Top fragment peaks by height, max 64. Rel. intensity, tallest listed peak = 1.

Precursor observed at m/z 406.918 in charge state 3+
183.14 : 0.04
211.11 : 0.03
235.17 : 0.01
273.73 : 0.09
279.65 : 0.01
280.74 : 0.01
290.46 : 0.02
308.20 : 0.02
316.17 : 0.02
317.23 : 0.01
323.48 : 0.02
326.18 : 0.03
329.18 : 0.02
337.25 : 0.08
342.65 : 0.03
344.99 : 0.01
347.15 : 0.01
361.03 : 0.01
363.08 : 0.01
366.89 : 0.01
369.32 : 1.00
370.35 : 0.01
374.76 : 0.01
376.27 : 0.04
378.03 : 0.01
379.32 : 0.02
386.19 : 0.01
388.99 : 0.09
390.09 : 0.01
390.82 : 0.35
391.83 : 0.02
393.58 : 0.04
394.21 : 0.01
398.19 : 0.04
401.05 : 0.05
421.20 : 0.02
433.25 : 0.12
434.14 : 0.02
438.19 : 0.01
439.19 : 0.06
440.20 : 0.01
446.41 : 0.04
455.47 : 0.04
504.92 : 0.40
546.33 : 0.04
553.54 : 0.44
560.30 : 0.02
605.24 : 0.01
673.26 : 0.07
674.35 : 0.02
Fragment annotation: {"y1": 376.27, "y2": 433.25, "y3": 546.33, "y3^2": 273.73, "y5^2": 390.82, "y6^2": 455.47, "y7^2": 504.92, "y8^2": 553.54, "y8^3": 369.32, "b2": 211.11, "b4": 439.19, "b6": 673.26, "b6^2": 337.25, "a2": 183.14, "y2 isotope": 434.14, "b4 isotope": 440.20, "b6 isotope": 674.35}
Putative peptide: LPVEPHIGK[TMT6plex]
Conf.: 99%
Calculated monoisotopic mass: 1217.7335 Da | Share of listed intensity explained: 80% | Cleavages seen: 7 of 8 | Neutral mass: 1217.732 Da

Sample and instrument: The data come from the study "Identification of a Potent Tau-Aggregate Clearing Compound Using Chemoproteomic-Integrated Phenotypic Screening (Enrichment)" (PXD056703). The sample originates from Homo sapiens. Experimental condition: strain: SH-SY5Y; material: cell lysate; extract: streptavidin enrichment of probe-labelled proteins. Digestion enzyme: trypsin. Acquired on Orbitrap Fusion Lumos with CID. Fragment tolerance: 0.5 m/z.